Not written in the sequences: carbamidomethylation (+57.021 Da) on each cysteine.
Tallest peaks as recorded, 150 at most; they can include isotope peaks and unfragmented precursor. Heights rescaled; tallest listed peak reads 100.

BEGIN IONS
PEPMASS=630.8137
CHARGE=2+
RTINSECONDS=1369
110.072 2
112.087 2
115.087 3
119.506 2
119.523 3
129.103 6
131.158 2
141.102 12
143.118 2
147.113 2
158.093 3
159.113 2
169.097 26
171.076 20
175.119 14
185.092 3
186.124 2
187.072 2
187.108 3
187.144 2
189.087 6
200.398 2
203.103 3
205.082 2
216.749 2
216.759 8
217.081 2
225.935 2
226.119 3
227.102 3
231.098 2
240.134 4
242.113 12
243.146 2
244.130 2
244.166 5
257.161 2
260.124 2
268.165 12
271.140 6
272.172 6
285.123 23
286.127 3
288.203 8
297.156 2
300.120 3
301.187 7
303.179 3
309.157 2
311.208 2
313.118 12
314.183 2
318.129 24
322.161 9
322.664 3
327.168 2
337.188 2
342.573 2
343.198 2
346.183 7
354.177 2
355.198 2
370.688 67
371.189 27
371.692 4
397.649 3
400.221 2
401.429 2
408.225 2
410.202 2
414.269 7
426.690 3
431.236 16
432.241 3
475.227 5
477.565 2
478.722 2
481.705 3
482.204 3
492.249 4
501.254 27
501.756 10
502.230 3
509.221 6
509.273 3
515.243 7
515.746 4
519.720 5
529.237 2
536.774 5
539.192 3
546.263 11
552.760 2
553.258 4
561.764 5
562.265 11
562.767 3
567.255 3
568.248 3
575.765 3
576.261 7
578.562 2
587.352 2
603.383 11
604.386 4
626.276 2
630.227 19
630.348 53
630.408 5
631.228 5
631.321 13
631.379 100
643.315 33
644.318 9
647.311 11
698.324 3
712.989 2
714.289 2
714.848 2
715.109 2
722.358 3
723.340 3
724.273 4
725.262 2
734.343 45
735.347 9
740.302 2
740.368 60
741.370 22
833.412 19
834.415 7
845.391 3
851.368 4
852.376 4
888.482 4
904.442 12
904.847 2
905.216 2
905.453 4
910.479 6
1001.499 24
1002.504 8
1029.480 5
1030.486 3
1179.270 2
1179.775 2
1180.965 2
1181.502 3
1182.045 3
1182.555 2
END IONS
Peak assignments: 175.119 y1, 346.183 y4, 475.227 y5, 546.263 y6, 647.311 y7, 734.343 y8, 833.412 y9, 904.442 y10, 1001.499 y11, 501.254 y11++, 536.774 y12++, 189.087 b2, 260.124 b3, 1029.480 b12, 158.093 y1-NH3, 529.237 y6-NH3, 492.249 y11-H2O++, 171.076 b2-H2O, 242.113 b3-H2O, 410.202 b5-H2O, 509.273 b6-H2O, 240.134 int. APA, 268.165 int. PAV, 327.168 int. SAPA, 355.198 int. PAVS, 112.087 immonium R-NH3, 501.756 y11++ isotope, 735.347 y8 isotope, 834.415 y9 isotope, 905.453 y10 isotope, 1002.504 y11 isotope, 1030.486 b12 isotope
Peptide matches:
- TSAPAVSTAEGGGR 99%
Mods: none
Calculated mass: 1259.6106 Da
Intensity explained: 26%
Cleavages seen: 11 of 13
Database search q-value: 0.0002
Residues the ladder does not order: T1-S2

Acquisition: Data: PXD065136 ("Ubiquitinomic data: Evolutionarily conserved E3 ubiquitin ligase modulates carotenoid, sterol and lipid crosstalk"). Sample from Phaffia rhodozyma. Protein digestion was performed with trypsin. Tandem mass spectra were obtained on Q Exactive HF-X by means of HCD fragmentation.